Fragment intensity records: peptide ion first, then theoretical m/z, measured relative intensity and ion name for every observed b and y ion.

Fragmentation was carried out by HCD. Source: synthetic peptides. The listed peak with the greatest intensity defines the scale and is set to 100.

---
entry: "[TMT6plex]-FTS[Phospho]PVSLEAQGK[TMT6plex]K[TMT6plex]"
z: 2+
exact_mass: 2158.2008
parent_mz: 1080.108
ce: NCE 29
mz: [1514.931,377.239,376.276,790.555,1318.809,892.473,989.651,757.969,478.286,1118.693,1231.777,918.614,733.534,841.406,1170.565,645.285]
intensity: [100,65,57,51,46,43,37,34,30,30,25,22,21,20,15,11]
ann: ["y10","b1","y1","y3","y8","b12++","y5","y10++","b2","y6","y7","y4","y2","b5","b8","b3"]

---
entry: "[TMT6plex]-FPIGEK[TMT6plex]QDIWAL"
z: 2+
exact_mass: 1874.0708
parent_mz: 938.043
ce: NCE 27
mz: [687.395,872.495,836.977,743.937,377.239,1498.847,749.927,587.375,629.882,773.440,565.852,1102.646,1288.710,389.218,644.397,474.291,502.302,1401.794,1486.867]
intensity: [100,79,71,54,53,21,19,7,5,5,4,4,3,2,2,1,1,1,1]
ann: ["b8++","b11++","b10++","b9++","b1","y11","y11++","b3","b7++","b5","b6++","y7","y9","y3","b4","b2","y4","y10","b9"]

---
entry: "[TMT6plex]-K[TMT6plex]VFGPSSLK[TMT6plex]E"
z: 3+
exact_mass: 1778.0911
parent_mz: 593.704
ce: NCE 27
mz: [417.286,343.752,445.797,581.355,946.541,537.839,505.318,889.519,294.218,637.897,705.434,618.402,445.263,587.428,1093.609,473.774,833.565,494.323,792.466,686.497]
intensity: [100,71,71,37,37,35,31,31,29,18,18,16,15,15,15,11,11,10,10,8]
ann: ["b3++","b2++","b4++","b7++","y7","b6++","y2","y6","b1++","b8++","y4","y3","y6++","b1","y8","y7++","b3","b5++","y5","b2"]

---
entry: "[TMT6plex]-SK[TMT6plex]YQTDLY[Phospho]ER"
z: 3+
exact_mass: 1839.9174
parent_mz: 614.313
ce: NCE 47
mz: [591.332,175.119,660.275,317.202,419.265,483.295,337.734,304.162,547.191,775.302,533.818,647.874,876.350,833.910,1167.472,762.868]
intensity: [100,83,54,15,15,15,13,11,10,10,6,6,6,3,3,2]
ann: ["b6++","y1","y4","b1","b3++","b4++","b2++","y2","y3","y5","b5++","b7++","y6","b9++","y8","y9++"]

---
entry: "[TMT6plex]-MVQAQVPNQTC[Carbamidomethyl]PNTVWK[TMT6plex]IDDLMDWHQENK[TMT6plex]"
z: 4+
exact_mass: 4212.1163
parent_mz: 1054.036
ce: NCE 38
mz: [787.433,886.502,747.420,588.338,619.361,659.375,490.319,442.743,460.279,376.276,361.211,884.479,1070.558,535.783,1364.202,1158.596,1185.585,1429.710,1208.130,1065.556,1258.654,1316.625,909.804,1097.598,1772.848,310.184,658.816,715.358,1109.881]
intensity: [100,89,38,36,30,30,20,19,19,17,16,15,15,8,8,7,6,6,5,4,4,4,3,3,3,2,2,2,2]
ann: ["b5","b6","y4","b3","y3","b4","y2","y5++","b2","y1","b1","y5","y6","y6++","y18++","y14++","y7","y9","y15++","y13++","y16++","y8","y18+++","b8","y12","y3++","y8++","y9++","y23+++"]

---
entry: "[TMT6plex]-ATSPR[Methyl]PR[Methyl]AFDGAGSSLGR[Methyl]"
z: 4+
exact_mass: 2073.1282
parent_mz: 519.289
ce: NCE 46
mz: [189.135,590.326,446.272,718.384,489.287,246.156,359.240,452.924,402.255,533.304,301.207,378.732,659.847,661.363,514.618,833.411,341.880,678.883,471.932,621.369,1051.517,543.628,707.394,495.611,572.639,771.423,980.480,223.640,267.156,414.582]
intensity: [100,83,81,76,73,69,58,53,45,45,38,18,18,15,12,12,9,9,8,8,6,5,4,3,3,3,3,2,2,2]
ann: ["y1","y6","y4","y8","b3","y2","y3","b10+++","b2","y5","b1","b5++","y13++","y7","b13+++","y9","b7+++","b10++","b11+++","b9++","y11","b14+++","b11++","b12+++","b15+++","b13++","y10","y4++","y5++","b9+++"]

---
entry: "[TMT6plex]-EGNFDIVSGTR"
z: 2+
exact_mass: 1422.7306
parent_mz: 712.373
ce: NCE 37
mz: [792.373,632.373,175.119,905.457,359.213,1065.532,530.277,1004.525,420.220,677.346,519.289,416.234,333.188,747.400,894.468,1091.557,276.167,1008.511,1148.578]
intensity: [100,67,30,30,20,19,18,12,9,9,8,7,6,6,5,4,3,3,2]
ann: ["b5","y6","y1","b6","b1","y10","b3","b7","y4","b4","y5","b2","y3","y7","y8","b8","y2","y9","b9"]

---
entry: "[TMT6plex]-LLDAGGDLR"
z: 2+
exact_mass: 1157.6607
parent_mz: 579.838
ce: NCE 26
mz: [288.203,871.472,571.365,588.310,175.119,343.254,816.421,456.338,984.556,642.402,703.337,756.445]
intensity: [100,88,24,19,5,5,4,3,3,2,2,1]
ann: ["y2","b7","b3","y6","y1","b1","y8","b2","b8","b4","y7","b6"]

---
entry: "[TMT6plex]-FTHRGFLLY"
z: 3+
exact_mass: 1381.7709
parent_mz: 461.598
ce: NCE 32
mz: [544.814,488.272,182.081,601.356,1088.620,414.738,295.165,386.227,975.536,377.239,478.286,615.345]
intensity: [100,53,28,26,5,4,3,3,2,1,1,1]
ann: ["b7++","b6++","y1","b8++","b7","b5++","y2","b4++","b6","b1","b2","b3"]

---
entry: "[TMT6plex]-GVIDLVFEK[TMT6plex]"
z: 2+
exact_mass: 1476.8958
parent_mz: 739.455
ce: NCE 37
mz: [614.371,727.455,652.387,386.260,826.524,376.276,864.539,287.192,751.455,499.344,505.318,979.566,1092.650,973.592,1102.635,1191.719]
intensity: [100,46,45,42,40,38,35,22,22,20,20,19,15,13,12,3]
ann: ["b4","b5","y3","b2","b6","y1","y5","b1","y4","b3","y2","y6","y7","b7","b8","y8"]

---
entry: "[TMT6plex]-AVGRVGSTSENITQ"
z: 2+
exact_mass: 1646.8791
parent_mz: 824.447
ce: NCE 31
mz: [644.346,751.412,700.888,248.124,587.325,147.076,301.207,400.276,1287.685,1400.770,1173.642,1248.618,1347.686,479.288,522.804,613.398,1501.817,361.208,457.297,712.467,769.488,957.568,1044.600,428.764,475.251,856.520]
intensity: [100,79,71,56,30,26,17,11,11,7,6,5,5,4,3,3,3,2,2,2,2,2,2,1,1,1]
ann: ["b11++","b13++","b12++","y2","b10++","y1","b1","b2","b11","b12","b10","y12","y13","b8++","b9++","b4","b13","y3","b3","b5","b6","b8","b9","b7++","y4","b7"]

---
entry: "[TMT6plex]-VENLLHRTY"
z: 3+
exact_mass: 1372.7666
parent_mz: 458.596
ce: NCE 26
mz: [576.289,572.324,685.408,458.281,689.373,288.648,439.230,798.492,345.190,182.081,329.239,401.732,546.330,802.457,283.129,468.279,596.854]
intensity: [100,83,63,47,36,16,11,10,7,6,4,3,2,2,1,1,1]
ann: ["y4","b3","b4","b2","y5","y4++","y3","b5","y5++","y1","b1","y6++","b7++","y6","y2","b6++","b8++"]